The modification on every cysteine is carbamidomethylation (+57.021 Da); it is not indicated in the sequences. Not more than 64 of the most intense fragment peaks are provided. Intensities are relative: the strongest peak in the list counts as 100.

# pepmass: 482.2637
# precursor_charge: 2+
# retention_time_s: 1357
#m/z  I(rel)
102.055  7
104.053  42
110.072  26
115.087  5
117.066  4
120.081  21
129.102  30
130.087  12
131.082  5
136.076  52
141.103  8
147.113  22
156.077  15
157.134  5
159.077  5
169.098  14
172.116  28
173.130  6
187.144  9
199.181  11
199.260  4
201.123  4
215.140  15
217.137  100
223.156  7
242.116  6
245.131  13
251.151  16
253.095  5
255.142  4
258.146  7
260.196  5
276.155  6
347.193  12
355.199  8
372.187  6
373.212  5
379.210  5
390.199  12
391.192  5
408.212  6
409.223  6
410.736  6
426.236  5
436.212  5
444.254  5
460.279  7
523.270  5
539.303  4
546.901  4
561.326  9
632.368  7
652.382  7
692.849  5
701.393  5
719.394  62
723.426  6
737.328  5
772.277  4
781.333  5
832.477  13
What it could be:
1. MLSATLAEK - high, 99%
Elemental formula: C41H74N10O14S | Monoisotopic mass: 962.5107 Da | Share of listed intensity explained: 54% | Cleavages seen: 8 of 8 | Stretches of unproven order: none
Marked peaks:
y1 147.113
y2 276.155
y3 347.193
y4 460.279
y5 561.326
y6 632.368
y7 719.394
y8 832.477
b2 245.131
y1-H2O 129.102
y1-NH3 130.087
y2-H2O 258.146
y7-H2O 701.393
a2 217.137
internal-SA-CO 131.082
internal-SA 159.077
internal-LS-CO 173.130
internal-TL-CO 187.144
internal-LS 201.123
internal-TL 215.140
internal-LSAT 373.212
immonium E 102.055
immonium M 104.053

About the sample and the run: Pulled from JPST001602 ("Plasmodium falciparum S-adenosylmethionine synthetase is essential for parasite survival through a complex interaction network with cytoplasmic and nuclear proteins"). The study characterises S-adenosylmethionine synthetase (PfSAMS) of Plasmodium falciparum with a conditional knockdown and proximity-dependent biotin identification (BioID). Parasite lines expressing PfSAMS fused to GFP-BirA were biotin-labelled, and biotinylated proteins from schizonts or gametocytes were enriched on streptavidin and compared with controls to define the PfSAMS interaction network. Recorded for this sample: organism: Plasmodium falciparum; strain: NF54; extract: streptavidin pull-down of biotinylated proteins; method: nanoLC-MS/MS Orbitrap Exploris 480 DDA positive mode. The digestion used trypsin. Fragmentation | HCD.